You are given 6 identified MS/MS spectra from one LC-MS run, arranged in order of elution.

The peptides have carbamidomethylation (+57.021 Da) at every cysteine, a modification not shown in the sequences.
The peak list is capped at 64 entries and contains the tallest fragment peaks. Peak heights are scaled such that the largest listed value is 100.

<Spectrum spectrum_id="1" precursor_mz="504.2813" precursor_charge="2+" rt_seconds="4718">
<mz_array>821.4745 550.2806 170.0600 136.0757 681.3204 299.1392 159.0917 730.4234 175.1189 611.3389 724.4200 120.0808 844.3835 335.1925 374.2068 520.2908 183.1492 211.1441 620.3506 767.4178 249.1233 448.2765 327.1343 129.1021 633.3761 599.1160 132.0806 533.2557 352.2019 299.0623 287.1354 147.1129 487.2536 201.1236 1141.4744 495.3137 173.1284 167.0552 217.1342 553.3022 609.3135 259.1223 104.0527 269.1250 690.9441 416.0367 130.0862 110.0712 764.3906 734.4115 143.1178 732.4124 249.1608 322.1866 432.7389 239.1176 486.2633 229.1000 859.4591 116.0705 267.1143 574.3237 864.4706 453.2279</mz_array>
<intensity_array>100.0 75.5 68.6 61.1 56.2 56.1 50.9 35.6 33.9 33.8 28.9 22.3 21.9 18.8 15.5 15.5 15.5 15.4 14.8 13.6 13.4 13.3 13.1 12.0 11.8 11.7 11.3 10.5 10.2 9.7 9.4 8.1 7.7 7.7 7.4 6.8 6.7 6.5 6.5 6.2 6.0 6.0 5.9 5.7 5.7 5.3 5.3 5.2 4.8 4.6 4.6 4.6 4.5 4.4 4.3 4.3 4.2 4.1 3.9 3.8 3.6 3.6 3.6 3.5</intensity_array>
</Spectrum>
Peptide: WPLYLSTK - 98%
Fragment ions:
129.1021 y1-H2O
130.0862 y1-NH3
136.0757 imm. Y
147.1129 y1
159.0917 imm. W
335.1925 y3
374.2068 internal PLY
448.2765 y4
574.3237 internal PLYLS
611.3389 y5
724.4200 y6
821.4745 y7

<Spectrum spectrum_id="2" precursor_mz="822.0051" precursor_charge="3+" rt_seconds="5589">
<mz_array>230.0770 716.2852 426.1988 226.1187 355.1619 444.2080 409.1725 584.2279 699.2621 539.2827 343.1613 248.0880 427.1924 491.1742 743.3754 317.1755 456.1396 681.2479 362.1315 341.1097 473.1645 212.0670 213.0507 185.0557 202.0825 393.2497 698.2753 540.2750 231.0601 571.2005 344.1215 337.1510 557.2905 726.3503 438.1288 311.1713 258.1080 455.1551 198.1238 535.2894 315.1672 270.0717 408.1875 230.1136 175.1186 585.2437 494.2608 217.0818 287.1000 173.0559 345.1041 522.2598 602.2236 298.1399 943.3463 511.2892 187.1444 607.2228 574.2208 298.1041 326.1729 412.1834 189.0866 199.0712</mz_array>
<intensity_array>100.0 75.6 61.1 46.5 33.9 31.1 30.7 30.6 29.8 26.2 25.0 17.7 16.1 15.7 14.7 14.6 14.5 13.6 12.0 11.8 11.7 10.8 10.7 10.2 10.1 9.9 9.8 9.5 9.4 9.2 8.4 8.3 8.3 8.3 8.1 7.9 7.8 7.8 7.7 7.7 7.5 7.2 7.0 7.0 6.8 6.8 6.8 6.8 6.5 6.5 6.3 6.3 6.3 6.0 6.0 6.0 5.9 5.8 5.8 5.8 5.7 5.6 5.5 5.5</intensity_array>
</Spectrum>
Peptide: DNLTLWTSDTQGDGDEPQEGGDN - 90%
Fragment ions:
173.0559 internal GD
189.0866 internal TS
198.1238 internal PQ-CO
199.0712 internal DT-H2O
202.0825 a2
212.0670 b2-H2O
213.0507 b2-NH3
217.0818 internal DT
226.1187 internal PQ
230.0770 b2
230.1136 internal TQ
231.0601 y2-NH3
248.0880 y2
258.1080 internal QE
287.1000 y3-H2O
315.1672 a3
337.1510 internal EPQ-H2O
343.1613 b3
344.1215 y4-H2O
345.1041 y4-NH3
355.1619 internal EPQ
362.1315 y4
412.1834 internal PQEG
426.1988 b4-H2O
444.2080 b4
473.1645 y5-H2O
491.1742 y5
539.2827 b5-H2O
557.2905 b5
584.2279 internal PQEGGD
698.2753 y7-H2O
699.2621 y7-NH3
716.2852 y7
726.3503 b6-NH3
743.3754 b6

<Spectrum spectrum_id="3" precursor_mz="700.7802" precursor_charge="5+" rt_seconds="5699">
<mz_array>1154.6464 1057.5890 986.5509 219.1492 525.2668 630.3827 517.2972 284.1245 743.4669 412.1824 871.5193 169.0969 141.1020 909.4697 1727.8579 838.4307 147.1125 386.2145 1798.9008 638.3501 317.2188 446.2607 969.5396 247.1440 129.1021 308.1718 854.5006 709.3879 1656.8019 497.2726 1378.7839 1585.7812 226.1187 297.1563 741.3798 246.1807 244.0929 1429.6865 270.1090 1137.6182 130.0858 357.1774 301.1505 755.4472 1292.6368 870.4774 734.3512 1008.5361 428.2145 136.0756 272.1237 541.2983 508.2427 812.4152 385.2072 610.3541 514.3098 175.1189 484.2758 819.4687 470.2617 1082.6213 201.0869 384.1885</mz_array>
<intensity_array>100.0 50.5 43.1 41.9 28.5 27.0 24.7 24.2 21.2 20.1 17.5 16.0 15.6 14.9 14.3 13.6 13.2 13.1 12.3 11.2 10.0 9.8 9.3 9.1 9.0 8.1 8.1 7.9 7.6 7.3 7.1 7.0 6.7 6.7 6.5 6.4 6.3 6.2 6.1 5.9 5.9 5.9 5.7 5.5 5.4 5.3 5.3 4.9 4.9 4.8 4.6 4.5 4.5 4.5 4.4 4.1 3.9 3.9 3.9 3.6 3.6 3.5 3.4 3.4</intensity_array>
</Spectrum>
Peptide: LGHPEEAPYNAIHVGAAAPILPQALVDQLKPGGR - 99%
Fragment ions:
136.0756 imm. Y
175.1189 y1
297.1563 internal PQA
308.1718 b3
357.1774 internal DQL
386.2145 y4
514.3098 y5
734.3512 b7
755.4472 y7
870.4774 y8
969.5396 y9
986.5509 y20++
1082.6213 y10
1292.6368 b12
1378.7839 y13
1429.6865 b13
1585.7812 b15
1656.8019 b16
1727.8579 b17
1798.9008 b18
Probably mixed in: VFPADQLIAEAVK [z=2] - y1 147.1125, y2 246.1807, b2 247.1440, y3 317.2188, y4 446.2607, y5 517.2972, y6 630.3827, y7 743.4669, y8 871.5193, y10 1057.5890, y11 1154.6464

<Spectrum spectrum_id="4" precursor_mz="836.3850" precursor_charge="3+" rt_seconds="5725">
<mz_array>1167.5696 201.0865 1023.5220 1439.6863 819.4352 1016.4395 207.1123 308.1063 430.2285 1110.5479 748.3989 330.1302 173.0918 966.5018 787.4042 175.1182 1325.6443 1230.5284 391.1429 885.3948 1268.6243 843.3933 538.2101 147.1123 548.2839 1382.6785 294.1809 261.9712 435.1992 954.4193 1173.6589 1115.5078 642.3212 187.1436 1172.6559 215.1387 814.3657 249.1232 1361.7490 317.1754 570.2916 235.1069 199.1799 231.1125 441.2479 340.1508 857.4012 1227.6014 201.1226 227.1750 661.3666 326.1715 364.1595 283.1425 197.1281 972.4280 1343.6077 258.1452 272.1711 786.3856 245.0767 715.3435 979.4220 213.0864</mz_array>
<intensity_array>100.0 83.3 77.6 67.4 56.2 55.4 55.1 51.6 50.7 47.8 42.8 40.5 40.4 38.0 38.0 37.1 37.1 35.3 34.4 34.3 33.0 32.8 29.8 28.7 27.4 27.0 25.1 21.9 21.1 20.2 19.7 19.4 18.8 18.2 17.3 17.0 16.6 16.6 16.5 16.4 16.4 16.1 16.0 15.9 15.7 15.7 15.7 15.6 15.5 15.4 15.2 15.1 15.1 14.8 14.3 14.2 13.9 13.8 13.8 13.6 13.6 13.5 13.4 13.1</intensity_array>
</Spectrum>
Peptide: QVAEYYAEYSALFEGAGNNPGEK - 90%
Fragment ions:
147.1123 y1
258.1452 y2-H2O
430.2285 y4
843.3933 y9
954.4193 b8
972.4280 y10

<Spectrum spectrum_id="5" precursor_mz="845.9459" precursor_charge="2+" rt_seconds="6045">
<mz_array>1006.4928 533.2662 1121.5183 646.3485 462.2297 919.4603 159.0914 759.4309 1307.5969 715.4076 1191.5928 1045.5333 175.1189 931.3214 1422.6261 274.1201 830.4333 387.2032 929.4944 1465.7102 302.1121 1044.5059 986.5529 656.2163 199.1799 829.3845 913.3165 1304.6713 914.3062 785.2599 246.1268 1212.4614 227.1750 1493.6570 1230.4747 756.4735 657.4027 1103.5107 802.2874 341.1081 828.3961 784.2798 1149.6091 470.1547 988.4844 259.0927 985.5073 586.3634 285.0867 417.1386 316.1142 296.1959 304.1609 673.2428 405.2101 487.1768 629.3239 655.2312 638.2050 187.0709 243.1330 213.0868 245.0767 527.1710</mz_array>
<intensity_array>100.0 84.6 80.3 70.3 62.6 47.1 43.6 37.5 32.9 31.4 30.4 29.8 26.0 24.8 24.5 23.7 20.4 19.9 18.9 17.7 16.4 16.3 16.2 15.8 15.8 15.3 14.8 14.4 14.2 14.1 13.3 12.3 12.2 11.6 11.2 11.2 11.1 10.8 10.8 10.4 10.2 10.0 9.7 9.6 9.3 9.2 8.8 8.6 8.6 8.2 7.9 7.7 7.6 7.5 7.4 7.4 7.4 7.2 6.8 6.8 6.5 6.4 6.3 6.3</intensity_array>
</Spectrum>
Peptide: IICLFDVDGTLTAPR - 90%
Fragment ions:
175.1189 y1
199.1799 a2
227.1750 b2
387.2032 b3
715.4076 y7
830.4333 y8
929.4944 y9
1191.5928 y11
1304.6713 y12

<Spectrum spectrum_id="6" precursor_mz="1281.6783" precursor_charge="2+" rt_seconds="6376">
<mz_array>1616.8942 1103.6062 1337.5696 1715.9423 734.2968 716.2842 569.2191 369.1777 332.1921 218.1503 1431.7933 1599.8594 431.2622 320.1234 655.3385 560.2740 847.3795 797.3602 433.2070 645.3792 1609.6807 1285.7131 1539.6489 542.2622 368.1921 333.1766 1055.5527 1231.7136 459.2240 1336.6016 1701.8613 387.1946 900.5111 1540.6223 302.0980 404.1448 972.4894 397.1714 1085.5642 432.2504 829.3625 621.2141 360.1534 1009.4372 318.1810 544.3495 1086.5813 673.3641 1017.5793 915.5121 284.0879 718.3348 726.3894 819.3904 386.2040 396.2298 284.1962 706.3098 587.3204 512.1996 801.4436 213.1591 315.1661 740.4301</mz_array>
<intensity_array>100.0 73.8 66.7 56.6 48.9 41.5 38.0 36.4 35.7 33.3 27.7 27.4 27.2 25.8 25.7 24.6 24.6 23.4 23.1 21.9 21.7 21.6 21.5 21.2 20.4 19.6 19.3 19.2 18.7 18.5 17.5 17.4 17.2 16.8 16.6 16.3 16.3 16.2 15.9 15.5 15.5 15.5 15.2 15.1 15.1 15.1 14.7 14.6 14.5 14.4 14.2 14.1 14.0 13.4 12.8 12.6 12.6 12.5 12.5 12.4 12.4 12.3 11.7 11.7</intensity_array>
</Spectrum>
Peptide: EGDIDGFLVGGASLKPDFVTIVNAK - 90%
Fragment ions:
213.1591 internal LV
218.1503 y2
284.0879 b3-H2O
302.0980 b3
315.1661 y3-NH3
318.1810 internal GFL
320.1234 internal DGF
332.1921 y3
360.1534 internal PDF
397.1714 b4-H2O
431.2622 y4
433.2070 internal IDGF
459.2240 internal PDFV
512.1996 b5-H2O
544.3495 y5
560.2740 internal PDFVT
569.2191 b6-H2O
716.2842 b7-H2O
734.2968 b7
819.3904 a8
829.3625 b8-H2O
847.3795 b8
1086.5813 y10-NH3
1103.6062 y10
1231.7136 y11
1431.7933 y13
1599.8594 y16-NH3
1616.8942 y16
1715.9423 y17

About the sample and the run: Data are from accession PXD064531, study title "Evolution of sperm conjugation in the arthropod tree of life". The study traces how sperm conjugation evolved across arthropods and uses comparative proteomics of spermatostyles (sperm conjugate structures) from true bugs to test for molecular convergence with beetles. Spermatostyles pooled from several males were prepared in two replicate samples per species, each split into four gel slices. Sample conditions: organism: Cuerna striata; material: spermatostyles (pooled from several males); extract: SDS-PAGE gel slice, in-gel tryptic digest; fraction: gel slice 4. Proteolysis: trypsin. Measured on Orbitrap Fusion Lumos.